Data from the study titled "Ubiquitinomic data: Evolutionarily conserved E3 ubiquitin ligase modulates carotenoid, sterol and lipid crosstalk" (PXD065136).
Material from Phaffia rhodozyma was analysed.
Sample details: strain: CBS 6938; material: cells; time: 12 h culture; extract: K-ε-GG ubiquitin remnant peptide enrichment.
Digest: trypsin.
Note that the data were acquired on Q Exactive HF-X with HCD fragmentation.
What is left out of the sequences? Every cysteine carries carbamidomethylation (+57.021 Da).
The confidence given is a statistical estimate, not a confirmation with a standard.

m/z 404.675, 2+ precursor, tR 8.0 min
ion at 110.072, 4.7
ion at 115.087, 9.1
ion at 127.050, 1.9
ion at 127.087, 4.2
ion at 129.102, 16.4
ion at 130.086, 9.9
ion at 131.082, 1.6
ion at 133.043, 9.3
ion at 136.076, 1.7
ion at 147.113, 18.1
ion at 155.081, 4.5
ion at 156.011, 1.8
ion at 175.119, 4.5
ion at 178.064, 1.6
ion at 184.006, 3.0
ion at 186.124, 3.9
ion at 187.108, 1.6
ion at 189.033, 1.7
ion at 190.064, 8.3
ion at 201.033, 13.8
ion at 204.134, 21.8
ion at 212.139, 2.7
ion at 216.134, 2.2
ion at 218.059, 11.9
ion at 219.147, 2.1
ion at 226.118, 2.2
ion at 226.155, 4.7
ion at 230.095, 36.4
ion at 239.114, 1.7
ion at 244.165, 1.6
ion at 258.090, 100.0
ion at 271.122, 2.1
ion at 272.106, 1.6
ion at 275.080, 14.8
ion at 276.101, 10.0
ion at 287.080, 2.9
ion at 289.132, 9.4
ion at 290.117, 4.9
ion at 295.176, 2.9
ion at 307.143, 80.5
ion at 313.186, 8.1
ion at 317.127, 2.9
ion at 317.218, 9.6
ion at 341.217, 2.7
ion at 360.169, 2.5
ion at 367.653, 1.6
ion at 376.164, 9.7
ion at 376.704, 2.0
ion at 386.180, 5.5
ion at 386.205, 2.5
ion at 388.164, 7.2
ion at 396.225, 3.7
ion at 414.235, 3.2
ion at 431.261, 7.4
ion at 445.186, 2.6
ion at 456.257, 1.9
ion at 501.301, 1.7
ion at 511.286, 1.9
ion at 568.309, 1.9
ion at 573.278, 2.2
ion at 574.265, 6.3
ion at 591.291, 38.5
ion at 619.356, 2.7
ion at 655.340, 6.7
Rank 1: GCCNLGK - 0.99
PTMs: only the fixed ones
Monoisotopic mass: 807.3367 Da
Backbone bonds with an ion: 6 of 6
Interpreted peaks:
| m/z | ion |
|---|---|
| 129.102 | y1-H2O |
| 130.086 | y1-NH3 |
| 133.043 | immonium C(cam) |
| 147.113 | y1 |
| 186.124 | y2-H2O |
| 187.108 | y2-NH3 |
| 190.064 | a2 |
| 204.134 | y2 |
| 216.134 | y4++ |
| 218.059 | b2 |
| 317.218 | y3 |
| 367.653 | y6-NH3++ |
| 376.164 | y6++ |
| 388.164 | CNL internal |
| 414.235 | y4-NH3 |
| 431.261 | y4 |
| 445.186 | CNLG internal |
| 574.265 | y5-NH3 |
| 591.291 | y5 |